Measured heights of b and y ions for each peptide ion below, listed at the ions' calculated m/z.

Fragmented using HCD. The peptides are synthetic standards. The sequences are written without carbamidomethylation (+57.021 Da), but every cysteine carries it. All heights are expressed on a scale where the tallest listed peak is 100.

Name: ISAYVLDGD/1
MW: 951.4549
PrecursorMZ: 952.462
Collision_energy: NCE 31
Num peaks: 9
191.066 8 y2
201.123 18 b2
272.160 68 b3
306.093 27 y3
419.177 26 y4
435.224 100 b4
518.246 24 y5
534.292 82 b5
647.376 10 b6

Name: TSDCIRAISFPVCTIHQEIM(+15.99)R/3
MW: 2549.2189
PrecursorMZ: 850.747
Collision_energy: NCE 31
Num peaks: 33
175.119 20 y1
189.087 5 b2
322.154 4 y2
415.203 24 y6^2
435.238 5 y3
502.745 5 b9^2
522.269 4 y8^2
564.281 9 y4
576.279 5 b10^2
602.284 11 y9^2
624.806 15 b11^2
674.340 4 b12^2
692.340 27 y5
700.345 16 y11^2
733.330 5 b6
804.367 7 b7
829.398 100 y6
873.937 4 y14^2
917.451 13 b8
929.951 5 b16^2
942.483 9 y7
993.980 5 b17^2
1004.483 29 b9
1043.530 15 y8
1058.501 7 b18^2
1151.551 78 b10
1203.561 13 y9
1302.629 5 y10
1347.673 16 b12
1399.682 5 y11
1507.703 4 b13
1608.751 4 b14
1721.835 9 b15

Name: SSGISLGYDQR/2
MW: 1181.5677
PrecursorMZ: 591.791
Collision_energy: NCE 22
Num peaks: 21
175.071 7 b2
175.119 2 y1
232.093 17 b3
303.178 12 y2
345.177 29 b4
418.204 10 y3
419.706 4 y7^2
432.209 12 b5
476.248 4 y8^2
504.759 8 y9^2
545.293 14 b6
548.275 3 y10^2
581.268 14 y4
602.314 4 b7
638.289 87 y5
751.373 28 y6
765.378 3 b8
838.405 100 y7
880.405 3 b9
951.489 4 y8
1008.511 9 y9

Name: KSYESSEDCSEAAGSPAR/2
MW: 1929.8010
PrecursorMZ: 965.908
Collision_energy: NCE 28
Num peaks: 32
175.119 17 y1
216.134 15 b2
343.209 54 y3
379.198 10 b3
430.241 15 y4
487.262 53 y5
508.240 36 b4
558.299 41 y6
595.272 16 b5
629.337 40 y7
682.304 13 b6
758.379 16 y8
776.813 3 y15^2
811.347 22 b7
845.411 28 y9
858.344 22 y16^2
901.860 14 y17^2
926.374 60 b8
1005.442 92 y10
1086.404 4 b9
1120.469 63 y11
1249.511 40 y12
1302.479 18 b11
1336.543 61 y13
1373.516 18 b12
1423.575 100 y14
1444.553 16 b13
1501.575 4 b14
1552.618 37 y15
1588.607 23 b15
1715.681 21 y16
1802.713 33 y17

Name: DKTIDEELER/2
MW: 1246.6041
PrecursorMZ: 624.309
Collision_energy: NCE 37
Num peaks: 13
175.119 58 y1
244.129 77 b2
304.162 8 y2
345.177 40 b3
417.246 24 y3
458.261 5 b4
546.288 23 y4
566.796 5 y9^2
573.288 2 b5
675.331 60 y5
790.358 79 y6
903.442 67 y7
1004.490 100 y8

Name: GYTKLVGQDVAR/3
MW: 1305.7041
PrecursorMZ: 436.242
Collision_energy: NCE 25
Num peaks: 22
173.116 1 y3^2
175.119 8 y1
221.092 15 b2
230.629 2 y4^2
246.156 25 y2
294.659 3 y5^2
322.140 3 b3
323.169 3 y6^2
345.224 28 y3
424.237 3 b8^2
450.235 3 b4
460.251 76 y4
493.293 18 y9^2
543.817 100 y10^2
563.319 12 b5
588.310 11 y5
645.331 42 y6
662.387 12 b6
719.409 9 b7
744.400 23 y7
857.484 32 y8
962.494 5 b9

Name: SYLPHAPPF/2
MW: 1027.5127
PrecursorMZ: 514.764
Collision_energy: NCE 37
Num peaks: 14
166.086 17 y1
251.103 33 b2
263.139 44 y2
299.653 2 b5^2
335.171 3 b6^2
360.192 100 y3
364.187 2 b3
431.229 8 y4
568.288 3 y5
598.298 3 b5
665.341 9 y6
669.336 8 b6
766.388 1 b7
778.425 3 y7

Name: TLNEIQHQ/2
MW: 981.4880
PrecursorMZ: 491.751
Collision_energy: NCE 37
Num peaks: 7
147.076 26 y1
215.139 42 b2
284.135 100 y2
412.194 13 y3
525.278 13 y4
654.321 9 y5
768.363 17 y6

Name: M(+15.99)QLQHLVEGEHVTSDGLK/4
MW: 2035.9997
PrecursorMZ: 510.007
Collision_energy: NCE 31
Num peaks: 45
147.113 37 y1
260.197 4 y2
276.101 17 b2
317.218 42 y3
327.655 14 b5^2
360.200 2 y7^2
384.197 5 b6^2
389.185 11 b3
428.730 21 y8^2
432.245 5 y4
433.731 4 b7^2
440.212 10 b11^3
473.235 2 b12^3
493.251 4 y9^2
498.253 4 b8^2
507.595 35 y14^3
517.244 11 b4
519.277 20 y5
521.762 29 y10^2
526.763 4 b9^2
550.281 7 y15^3
574.270 6 b15^3
586.283 57 y11^2
587.976 20 y16^3
591.285 16 b10^2
593.277 2 b16^3
620.325 100 y6
630.662 5 y17^3
635.817 71 y12^2
654.303 15 b5
659.814 10 b11^2
692.359 36 y13^2
709.348 2 b12^2
719.393 38 y7
760.889 23 y14^2
767.387 4 b6
856.452 8 y8
866.455 3 b7
889.412 6 b16^2
995.498 2 b8
1042.516 7 y10
1052.519 2 b9
1171.559 4 y11
1181.562 5 b10
1270.627 3 y12

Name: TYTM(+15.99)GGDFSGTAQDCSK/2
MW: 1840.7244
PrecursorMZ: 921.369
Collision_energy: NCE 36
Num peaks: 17
147.113 19 y1
234.145 42 y2
265.118 65 b2
366.166 26 b3
394.175 100 y3
509.202 94 y4
513.201 3 b4
637.261 52 y5
708.298 80 y6
742.271 3 b7
809.346 28 y7
866.367 81 y8
953.399 80 y9
1100.468 45 y10
1215.495 16 y11
1272.516 15 y12
1329.538 47 y13

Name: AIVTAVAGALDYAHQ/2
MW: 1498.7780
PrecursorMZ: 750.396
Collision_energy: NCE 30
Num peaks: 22
147.076 17 y1
185.128 57 b2
284.135 65 y2
284.197 28 b3
355.172 23 y3
385.245 22 b4
456.282 43 b5
518.236 25 y4
522.759 2 y10^2
555.350 21 b6
626.387 7 b7
633.263 25 y5
683.409 5 b8
746.347 25 y6
754.446 3 b9
817.384 18 y7
874.405 100 y8
945.442 94 y9
1044.511 48 y10
1115.548 24 y11
1216.596 31 y12
1315.664 8 y13